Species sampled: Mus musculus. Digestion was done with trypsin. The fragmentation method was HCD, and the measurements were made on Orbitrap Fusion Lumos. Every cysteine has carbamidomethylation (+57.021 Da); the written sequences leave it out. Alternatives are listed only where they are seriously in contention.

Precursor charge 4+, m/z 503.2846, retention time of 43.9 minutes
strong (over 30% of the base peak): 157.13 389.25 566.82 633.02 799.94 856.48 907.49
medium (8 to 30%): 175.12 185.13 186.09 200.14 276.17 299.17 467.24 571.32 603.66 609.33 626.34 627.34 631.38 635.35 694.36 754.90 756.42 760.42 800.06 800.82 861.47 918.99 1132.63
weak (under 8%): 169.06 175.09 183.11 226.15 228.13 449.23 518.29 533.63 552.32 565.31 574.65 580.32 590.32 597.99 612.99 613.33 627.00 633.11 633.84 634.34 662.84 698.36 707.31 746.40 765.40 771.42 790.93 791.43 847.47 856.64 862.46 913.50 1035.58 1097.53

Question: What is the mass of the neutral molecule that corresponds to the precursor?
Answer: Take the m/z, subtract 1.00728, multiply what remains by 4, and you get 2009.109 Da.

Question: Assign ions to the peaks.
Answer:
m/z 175.12: y1+ +R
m/z 276.17: y2+ +T
m/z 389.25: y3+ +L
m/z 631.38: y5+ +EI
m/z 760.42: y6+ +E
m/z 907.49: y7+ +F
m/z 1035.58: y8+ +K
m/z 518.29: y8++
m/z 1132.63: y9+ +P
m/z 566.82: y9++
m/z 635.35: y10++ +H
m/z 756.42: y11++ +K[+114.0429]
m/z 799.94: y12++ +S
m/z 533.63: y12+++
m/z 856.48: y13++ +L
m/z 571.32: y13+++
m/z 913.50: y14++ +N
m/z 609.33: y14+++
m/z 633.02: y15+++ +A
m/z 185.13: b2+ +LA
m/z 299.17: b3+ +N
m/z 552.32: b9++
m/z 754.90: b12++ +FEE
m/z 626.34: y10-H2O++
m/z 790.93: y12-H2O++
m/z 847.47: y13-H2O++
m/z 157.13: a2+
m/z 186.09: int(AN)
m/z 200.14: int(NL-CO)
m/z 226.15: int(PK)
m/z 228.13: int(NL)
m/z 449.23: int(SK[+114.0429]H-H2O)
m/z 467.24: int(SK[+114.0429]H)
m/z 580.32: int(LSK[+114.0429]H)
m/z 791.43: y12-H2O++ M+1

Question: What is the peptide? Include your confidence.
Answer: LANLSK[+114.0429]HPKFEEILTR [0.99]

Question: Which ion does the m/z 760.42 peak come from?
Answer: m/z 760.42 = y6+; the last 6 residues (EEILTR), charge 1+.

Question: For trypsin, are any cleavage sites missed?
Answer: No cut occurred after K9, so the count is 1.

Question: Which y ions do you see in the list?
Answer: y1, y2, y3, y5, y6, y7, y8, y9, y10, y11, y12, y13, y14 and y15.

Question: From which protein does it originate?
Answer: Creatine kinase M-type (Ckm, P07310), residues 299 to 314.